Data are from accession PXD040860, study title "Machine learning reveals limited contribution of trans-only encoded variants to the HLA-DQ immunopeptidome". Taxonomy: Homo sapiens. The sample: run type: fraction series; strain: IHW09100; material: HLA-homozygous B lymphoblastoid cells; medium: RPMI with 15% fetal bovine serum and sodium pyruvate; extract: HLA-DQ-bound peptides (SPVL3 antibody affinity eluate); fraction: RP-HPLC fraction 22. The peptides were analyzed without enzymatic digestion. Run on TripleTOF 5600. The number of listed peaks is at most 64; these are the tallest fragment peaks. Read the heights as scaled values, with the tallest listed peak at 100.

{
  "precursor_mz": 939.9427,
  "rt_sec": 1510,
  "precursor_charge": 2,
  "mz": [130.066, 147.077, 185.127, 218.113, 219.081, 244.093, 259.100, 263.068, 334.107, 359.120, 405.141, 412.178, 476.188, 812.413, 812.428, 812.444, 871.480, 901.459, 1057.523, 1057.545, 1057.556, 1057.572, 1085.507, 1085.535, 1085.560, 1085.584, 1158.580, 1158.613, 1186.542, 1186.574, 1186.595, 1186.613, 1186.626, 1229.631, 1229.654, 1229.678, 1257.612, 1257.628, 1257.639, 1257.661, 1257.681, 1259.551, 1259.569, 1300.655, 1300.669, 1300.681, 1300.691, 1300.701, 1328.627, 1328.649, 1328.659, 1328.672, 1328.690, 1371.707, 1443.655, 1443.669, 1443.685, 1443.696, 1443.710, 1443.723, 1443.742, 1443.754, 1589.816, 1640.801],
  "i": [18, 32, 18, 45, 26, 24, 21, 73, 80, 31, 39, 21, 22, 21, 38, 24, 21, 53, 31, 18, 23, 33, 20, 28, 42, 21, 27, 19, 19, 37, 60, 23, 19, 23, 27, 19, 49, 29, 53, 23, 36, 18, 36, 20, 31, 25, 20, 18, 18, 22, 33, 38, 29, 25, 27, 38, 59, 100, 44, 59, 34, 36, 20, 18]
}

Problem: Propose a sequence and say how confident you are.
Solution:
* ALNEDLRSWTAADM[Oxidation]AAQ 99%

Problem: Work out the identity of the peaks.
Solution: 147.077 y1, 185.127 b2, 218.113 y2, 812.428 b7, 1057.545 a9, 1085.535 b9, 1158.580 a10, 1186.595 b10, 1229.631 a11, 1257.628 b11, 1300.669 a12, 1328.659 b12, 1443.685 b13

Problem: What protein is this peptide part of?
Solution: HLA class I histocompatibility antigen, A alpha chain (HLA-A, P04439), residues 149 to 165; number of other genes with the same peptide: 1.

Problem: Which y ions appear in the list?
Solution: y1 and y2.